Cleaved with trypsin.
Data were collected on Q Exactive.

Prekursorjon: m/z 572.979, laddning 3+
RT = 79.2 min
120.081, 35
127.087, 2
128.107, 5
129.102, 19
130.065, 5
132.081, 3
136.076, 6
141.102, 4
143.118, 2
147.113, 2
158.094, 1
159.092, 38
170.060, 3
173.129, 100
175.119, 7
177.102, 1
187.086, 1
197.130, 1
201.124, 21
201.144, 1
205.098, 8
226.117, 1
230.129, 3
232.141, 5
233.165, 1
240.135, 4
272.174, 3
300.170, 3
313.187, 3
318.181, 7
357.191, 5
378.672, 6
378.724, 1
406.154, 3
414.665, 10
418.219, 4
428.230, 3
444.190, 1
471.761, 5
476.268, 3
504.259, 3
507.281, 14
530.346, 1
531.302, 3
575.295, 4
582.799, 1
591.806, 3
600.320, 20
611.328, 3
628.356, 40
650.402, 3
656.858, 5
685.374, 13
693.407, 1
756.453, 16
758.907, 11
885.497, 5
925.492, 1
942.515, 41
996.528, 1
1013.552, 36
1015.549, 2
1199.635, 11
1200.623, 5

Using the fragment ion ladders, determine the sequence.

The 3+ precursor at m/z 572.979 corresponds to a neutral mass of 1715.915 Da.

y ladder as read from the C-terminus, with water plus a proton (19.018) as the base:
y1 175.119: +156.101 = R
y2 232.141: +57.022 = G
y3 418.219: +186.078 = W
y4 531.302: +113.083 = L/I
y5 628.356: +97.054 = P
y6 756.453: +128.097 = K
y7 885.497: +129.044 = E
y8 942.515: +57.018 = G
y9 1013.552: +71.037 = A
y10 1199.635: +186.083 = W
Subtracting the last y ion from MH+: 517.29 = residues left unassigned

What the steps support is [517.29 Da]WAGEKPLWGR; they leave the rest open. L stands for leucine or isoleucine, which have the same mass.

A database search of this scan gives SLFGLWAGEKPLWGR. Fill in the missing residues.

517.29 Da is SLFGL, whose residues add up to 517.290.
The whole peptide comes to 1715.915 Da, against 1715.915 measured.

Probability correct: 99%
Annotation: 120.08 imm. F; 158.09 y1-NH3; 159.09 imm. W; 173.13 a2; 175.12 y1; 177.10 int FG-CO; 201.12 b2; 205.10 int FG; 232.14 y2; 272.17 int LW-CO; 300.17 int LW; 318.18 int LFG; 357.19 int GLW; 418.22 y3; 428.23 int GLWA; 444.19 int WAGE; 471.76 y8^2+; 504.26 int FGLW; 507.28 y9^2+; 531.30 y4; 591.81 y10-NH3^2+; 600.32 y10^2+; 611.33 y5-NH3; 628.36 y5; 656.86 y11^2+; 685.37 y12^2+; 756.45 y6; 758.91 y13^2+; 885.50 y7; 925.49 y8-NH3; 942.52 y8; 996.53 y9-NH3; 1013.55 y9; 1199.64 y10